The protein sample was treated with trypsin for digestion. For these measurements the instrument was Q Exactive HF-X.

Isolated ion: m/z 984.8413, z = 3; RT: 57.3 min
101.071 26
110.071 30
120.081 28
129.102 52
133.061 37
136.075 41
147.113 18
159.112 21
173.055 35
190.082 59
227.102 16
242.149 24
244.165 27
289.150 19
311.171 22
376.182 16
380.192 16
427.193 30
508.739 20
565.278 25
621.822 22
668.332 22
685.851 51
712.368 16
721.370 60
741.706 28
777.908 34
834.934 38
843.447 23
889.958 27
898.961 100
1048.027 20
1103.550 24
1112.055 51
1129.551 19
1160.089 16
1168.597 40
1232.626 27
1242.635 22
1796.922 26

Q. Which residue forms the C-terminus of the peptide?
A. That is asparagine (N).

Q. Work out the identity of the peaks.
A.
133.061 y1
190.082 y2
289.150 y3
376.182 y4
380.192 b3
508.739 b8(2+)
1129.551 b9
565.278 b9(2+)
1242.635 b10
621.822 b10(2+)
685.851 b11(2+)
721.370 b12(2+)
777.908 b13(2+)
834.934 b14(2+)
1796.922 b15
898.961 b15(2+)
1048.027 b18(2+)
1112.055 b19(2+)
1168.597 b20(2+)
1232.626 b21(2+)
173.055 y2-NH3
712.368 b12-H2O(2+)
889.958 b15-H2O(2+)
1103.550 b19-NH3(2+)
1160.089 b20-NH3(2+)
242.149 int. LQ
427.193 int. NQPS
668.332 int. PSNQLQ
101.071 imm(Q)
110.071 imm(H)
120.081 imm(F)

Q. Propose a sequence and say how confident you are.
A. EIHHSFQHLLQALNQPSNQLQLSVGN (very high)

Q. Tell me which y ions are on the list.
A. y1, y2, y3 and y4.